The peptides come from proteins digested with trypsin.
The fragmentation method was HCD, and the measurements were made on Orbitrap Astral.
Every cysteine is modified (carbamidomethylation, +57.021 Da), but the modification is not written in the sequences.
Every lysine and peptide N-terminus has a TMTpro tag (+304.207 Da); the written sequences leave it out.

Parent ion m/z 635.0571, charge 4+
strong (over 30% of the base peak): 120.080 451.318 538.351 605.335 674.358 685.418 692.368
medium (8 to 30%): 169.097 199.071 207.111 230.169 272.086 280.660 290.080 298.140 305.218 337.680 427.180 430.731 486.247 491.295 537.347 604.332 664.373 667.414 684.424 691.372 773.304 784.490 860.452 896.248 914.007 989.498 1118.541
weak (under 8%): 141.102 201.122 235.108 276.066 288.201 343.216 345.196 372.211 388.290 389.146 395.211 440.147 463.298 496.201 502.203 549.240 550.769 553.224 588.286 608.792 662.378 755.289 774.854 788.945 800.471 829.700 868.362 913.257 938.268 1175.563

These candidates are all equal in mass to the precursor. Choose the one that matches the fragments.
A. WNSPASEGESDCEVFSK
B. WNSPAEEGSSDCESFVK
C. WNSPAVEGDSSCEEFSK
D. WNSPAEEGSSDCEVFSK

Option D.

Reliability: 0.99
Peak annotations:
120.080	F immonium
141.102	int(PA-CO)
169.097	int(PA)
207.111	int(FS-CO)
235.108	int(FS)
276.066	int(DC)
290.080	int(CE)
298.140	int(PAE)
343.216	y3^2
389.146	int(CEV)
427.180	int(PAEE)
451.318	y1
463.298	a1
491.295	b1
538.351	y2
605.335	b2
664.373	a3
667.414	y3-H2O
674.358	b3-H2O
685.418	y3
692.368	b3
774.854	y11^2
784.490	y4
860.452	b5
989.498	b6
1118.541	b7
1175.563	b8